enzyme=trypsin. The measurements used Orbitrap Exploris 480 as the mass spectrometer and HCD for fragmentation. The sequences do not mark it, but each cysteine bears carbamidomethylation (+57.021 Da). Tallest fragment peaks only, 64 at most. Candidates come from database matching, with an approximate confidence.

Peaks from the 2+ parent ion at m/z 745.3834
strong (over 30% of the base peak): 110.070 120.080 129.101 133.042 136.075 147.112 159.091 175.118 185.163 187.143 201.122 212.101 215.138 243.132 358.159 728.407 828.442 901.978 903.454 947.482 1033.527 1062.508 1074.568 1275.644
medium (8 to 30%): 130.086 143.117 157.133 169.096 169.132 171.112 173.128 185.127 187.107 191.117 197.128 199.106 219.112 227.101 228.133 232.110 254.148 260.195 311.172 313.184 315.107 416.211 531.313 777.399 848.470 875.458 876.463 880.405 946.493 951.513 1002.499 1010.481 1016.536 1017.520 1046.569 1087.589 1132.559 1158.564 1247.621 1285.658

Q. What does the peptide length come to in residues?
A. A total of 14 residues.

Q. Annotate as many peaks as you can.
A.
y1-H2O+ 129.101
y1-NH3+ 130.086
y1+ 147.112
a2+ 215.138
b2+ 243.132
y2+ 260.195
b3+ 358.159
y5+ 531.313
y8+ 875.458
y8+ isotope 876.463
y9+ 946.493
y10+ 1033.527
y12+ 1247.621

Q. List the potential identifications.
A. LEDVSAMNVGDVLK
ID confidence: 0.99